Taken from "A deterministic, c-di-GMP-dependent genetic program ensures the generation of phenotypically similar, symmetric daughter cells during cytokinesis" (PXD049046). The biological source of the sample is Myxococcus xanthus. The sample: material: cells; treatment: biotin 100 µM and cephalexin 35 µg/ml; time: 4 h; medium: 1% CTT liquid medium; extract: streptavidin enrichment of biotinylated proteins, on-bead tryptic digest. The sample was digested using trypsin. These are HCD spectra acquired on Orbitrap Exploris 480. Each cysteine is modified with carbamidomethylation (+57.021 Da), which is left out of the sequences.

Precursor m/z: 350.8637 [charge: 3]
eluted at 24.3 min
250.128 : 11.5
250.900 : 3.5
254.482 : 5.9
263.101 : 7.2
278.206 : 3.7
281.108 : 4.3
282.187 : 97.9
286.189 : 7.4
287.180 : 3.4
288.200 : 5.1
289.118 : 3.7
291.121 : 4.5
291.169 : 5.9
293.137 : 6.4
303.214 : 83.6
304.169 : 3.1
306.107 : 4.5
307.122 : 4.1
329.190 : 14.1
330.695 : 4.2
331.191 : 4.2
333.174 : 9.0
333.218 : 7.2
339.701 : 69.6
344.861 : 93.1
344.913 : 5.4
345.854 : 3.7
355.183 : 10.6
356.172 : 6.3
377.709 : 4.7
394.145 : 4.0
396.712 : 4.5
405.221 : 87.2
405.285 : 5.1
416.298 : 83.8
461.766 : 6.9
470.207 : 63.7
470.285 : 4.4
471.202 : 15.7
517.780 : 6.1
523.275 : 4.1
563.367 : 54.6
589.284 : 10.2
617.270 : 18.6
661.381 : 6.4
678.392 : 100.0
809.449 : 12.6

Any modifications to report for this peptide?
No modification to report.

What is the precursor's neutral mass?
The calculation (m/z − 1.00728) × 3 returns 1049.569 Da.

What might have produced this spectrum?
QLMDFLKR
Conf.: 99%
Other candidates: none close

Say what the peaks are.
internal DF at 263.101; y4²⁺ at 282.187; y2-NH3 at 286.189; y2 at 303.214; y5-H2O²⁺ at 330.695; y5-NH3²⁺ at 331.191; y5²⁺ at 339.701; p-H2O³⁺ at 344.861; b3-H2O at 355.183; internal MDF at 394.145; y6²⁺ at 405.221; y3 at 416.298; y7²⁺ at 461.766; b4-H2O at 470.207; y4 at 563.367; b5-H2O at 617.270; y5 at 678.392

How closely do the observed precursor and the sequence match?
The expected m/z is 350.8637, making the error +0.1 ppm.

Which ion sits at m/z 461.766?
The ion observed at m/z 461.766 is y7²⁺. It represents the last 7 residues (LMDFLKR), charge 2+.